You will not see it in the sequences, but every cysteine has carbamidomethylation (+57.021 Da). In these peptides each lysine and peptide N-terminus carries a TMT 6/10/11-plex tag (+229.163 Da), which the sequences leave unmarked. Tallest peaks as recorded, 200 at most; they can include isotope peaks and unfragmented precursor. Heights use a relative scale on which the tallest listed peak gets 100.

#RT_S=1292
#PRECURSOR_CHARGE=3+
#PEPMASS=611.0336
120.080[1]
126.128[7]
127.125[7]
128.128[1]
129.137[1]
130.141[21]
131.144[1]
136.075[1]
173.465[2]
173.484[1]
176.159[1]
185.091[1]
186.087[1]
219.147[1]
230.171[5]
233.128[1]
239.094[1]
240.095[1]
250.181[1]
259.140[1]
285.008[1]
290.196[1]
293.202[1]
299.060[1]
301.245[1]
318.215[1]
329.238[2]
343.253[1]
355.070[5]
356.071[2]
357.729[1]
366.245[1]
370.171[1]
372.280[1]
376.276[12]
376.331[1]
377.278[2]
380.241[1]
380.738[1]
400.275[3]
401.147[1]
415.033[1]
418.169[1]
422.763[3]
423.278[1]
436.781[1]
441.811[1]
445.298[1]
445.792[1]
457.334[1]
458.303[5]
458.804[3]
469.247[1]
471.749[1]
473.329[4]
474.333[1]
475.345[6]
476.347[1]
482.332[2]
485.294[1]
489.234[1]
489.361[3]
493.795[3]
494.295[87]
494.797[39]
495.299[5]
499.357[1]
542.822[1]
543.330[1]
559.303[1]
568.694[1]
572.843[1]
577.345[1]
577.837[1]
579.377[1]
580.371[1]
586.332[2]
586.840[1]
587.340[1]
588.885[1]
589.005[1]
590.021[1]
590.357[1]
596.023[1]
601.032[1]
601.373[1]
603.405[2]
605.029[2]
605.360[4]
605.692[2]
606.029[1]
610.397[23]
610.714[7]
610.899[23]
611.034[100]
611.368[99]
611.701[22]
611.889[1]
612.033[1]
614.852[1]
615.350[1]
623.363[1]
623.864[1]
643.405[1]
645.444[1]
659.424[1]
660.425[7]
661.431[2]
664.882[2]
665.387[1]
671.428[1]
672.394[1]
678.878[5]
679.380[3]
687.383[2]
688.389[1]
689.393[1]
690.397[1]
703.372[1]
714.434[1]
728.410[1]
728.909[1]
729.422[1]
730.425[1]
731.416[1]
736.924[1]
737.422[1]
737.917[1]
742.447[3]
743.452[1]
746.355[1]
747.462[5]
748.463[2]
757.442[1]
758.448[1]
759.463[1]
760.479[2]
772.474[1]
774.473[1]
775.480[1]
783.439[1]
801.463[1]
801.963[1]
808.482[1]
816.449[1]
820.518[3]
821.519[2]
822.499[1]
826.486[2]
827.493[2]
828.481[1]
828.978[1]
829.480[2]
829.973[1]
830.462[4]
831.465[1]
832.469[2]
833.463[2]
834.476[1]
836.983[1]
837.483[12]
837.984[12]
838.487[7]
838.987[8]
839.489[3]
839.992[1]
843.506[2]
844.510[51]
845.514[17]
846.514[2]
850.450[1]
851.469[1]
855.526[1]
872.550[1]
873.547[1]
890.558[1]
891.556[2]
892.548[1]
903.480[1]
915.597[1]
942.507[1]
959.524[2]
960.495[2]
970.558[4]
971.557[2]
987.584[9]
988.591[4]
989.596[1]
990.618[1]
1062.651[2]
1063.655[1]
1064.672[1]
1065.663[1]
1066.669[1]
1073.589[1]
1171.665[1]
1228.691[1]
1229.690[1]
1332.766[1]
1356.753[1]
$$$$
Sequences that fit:
1. LRPYLDPSGQVK | very high
Modified residues: only the fixed ones | Molecular formula: C78[13C]8H141N19[15N]2O22 | Mass error: +1.1 ppm | Share of listed intensity explained: 72% | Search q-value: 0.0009 | From protein: Putative aquaporin (CHLRE_12g549300v5, Q5VLJ9) | Organism: Chlamydomonas reinhardtii
Marked peaks:
- 376.276: y(1)
- 475.345: y(2)
- 603.405: y(3)
- 660.425: y(4)
- 747.462: y(5)
- 844.510: y(6)
- 422.763: y(6)++
- 343.253: b(1)
- 499.357: b(2)
- 250.181: b(2)++
- 759.463: b(4)
- 380.241: b(4)++
- 872.550: b(5)
- 436.781: b(5)++
- 987.584: b(6)
- 494.295: b(6)++
- 542.822: b(7)++
- 1171.665: b(8)
- 586.332: b(8)++
- 1228.691: b(9)
- 614.852: b(9)++
- 1356.753: b(10)
- 678.878: b(10)++
- 728.410: b(11)++
- 457.334: y(2)-H2O
- 643.405: y(4)-NH3
- 827.493: y(6)-NH3
- 942.507: y(7)-NH3
- 482.332: b(2)-NH3
- 579.377: b(3)-NH3
- 290.196: b(3)-NH3++
- 742.447: b(4)-NH3
- 855.526: b(5)-NH3
- 970.558: b(6)-NH3
- 485.294: b(6)-H2O++
- 605.029: p-H2O+++
- 605.360: p-NH3+++
- 611.034: p+++
- 185.091: internal PS
- 186.087: internal GQ
- 370.171: internal PSGQ
- 489.234: internal PYLD
- 136.075: immonium Y
- 230.171: whole tag
- 126.128: reporter ion
- 127.125: reporter ion
- 128.128: reporter ion
- 129.137: reporter ion
- 130.141: reporter ion
- 131.144: reporter ion
- 377.278: y(1) isotope
- 476.347: y(2) isotope
- 494.797: b(6)++ isotope
- 495.299: b(6)++ 2nd isotope
- 605.692: p-NH3+++ isotope
- 606.029: p-NH3+++ 2nd isotope
- 611.368: p+++ isotope
- 611.701: p+++ 2nd isotope
- 612.033: p+++ 3rd isotope
- 615.350: b(9)++ isotope
- 661.431: y(4) isotope
- 679.380: b(10)++ isotope
- 728.909: b(11)++ isotope
- 743.452: b(4)-NH3 isotope
- 748.463: y(5) isotope
- 845.514: y(6) isotope
- 846.514: y(6) 2nd isotope
- 873.547: b(5) isotope
- 971.557: b(6)-NH3 isotope
- 988.591: b(6) isotope
- 989.596: b(6) 2nd isotope
- 1229.690: b(9) isotope

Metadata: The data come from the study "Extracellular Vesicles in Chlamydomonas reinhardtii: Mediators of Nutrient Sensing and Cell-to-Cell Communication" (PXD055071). Sample species: Chlamydomonas reinhardtii. Sample details: material: extracellular vesicles from culture medium. Digested with trypsin. How were the spectra acquired? On Orbitrap Fusion, using HCD.